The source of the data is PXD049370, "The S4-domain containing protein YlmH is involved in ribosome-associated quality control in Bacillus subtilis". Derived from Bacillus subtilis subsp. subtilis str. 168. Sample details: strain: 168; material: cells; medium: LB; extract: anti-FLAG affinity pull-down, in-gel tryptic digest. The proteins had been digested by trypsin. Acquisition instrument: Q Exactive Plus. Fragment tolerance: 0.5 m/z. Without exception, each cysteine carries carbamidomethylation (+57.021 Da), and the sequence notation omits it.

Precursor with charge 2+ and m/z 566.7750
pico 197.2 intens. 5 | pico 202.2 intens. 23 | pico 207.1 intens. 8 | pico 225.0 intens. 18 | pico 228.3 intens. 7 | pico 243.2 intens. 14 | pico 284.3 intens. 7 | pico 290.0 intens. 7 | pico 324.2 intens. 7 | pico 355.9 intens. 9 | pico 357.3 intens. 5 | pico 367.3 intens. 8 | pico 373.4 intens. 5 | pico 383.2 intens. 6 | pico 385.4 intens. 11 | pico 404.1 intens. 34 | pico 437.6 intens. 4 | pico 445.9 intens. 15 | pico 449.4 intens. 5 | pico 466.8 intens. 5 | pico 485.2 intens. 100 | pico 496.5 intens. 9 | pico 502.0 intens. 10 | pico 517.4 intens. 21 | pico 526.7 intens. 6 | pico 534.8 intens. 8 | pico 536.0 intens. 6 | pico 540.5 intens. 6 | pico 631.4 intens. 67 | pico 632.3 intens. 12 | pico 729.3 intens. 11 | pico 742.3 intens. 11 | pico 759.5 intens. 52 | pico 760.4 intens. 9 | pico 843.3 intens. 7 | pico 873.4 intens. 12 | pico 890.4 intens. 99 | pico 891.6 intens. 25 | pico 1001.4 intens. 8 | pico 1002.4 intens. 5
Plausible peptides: {"[+27.9949]-ITMQNLNDR": "40%", "[+27.9949]-LTMQNLNDR": "40%"}
Precursor neutral mass: 1131.535 Da
Assignments for the first candidate: 225.0 (b2-H2O), 243.2 (b2), 290.0 (y2), 404.1 (y3), 445.9 (y7++), 485.2 (b4-NH3), 496.5 (y8++), 502.0 (b4), 517.4 (y4), 631.4 (y5), 632.3 (y5 iso1), 729.3 (b6), 742.3 (y6-NH3), 759.5 (y6), 760.4 (y6 iso1), 843.3 (b7), 873.4 (y7-NH3), 890.4 (y7), 891.6 (y7 iso1)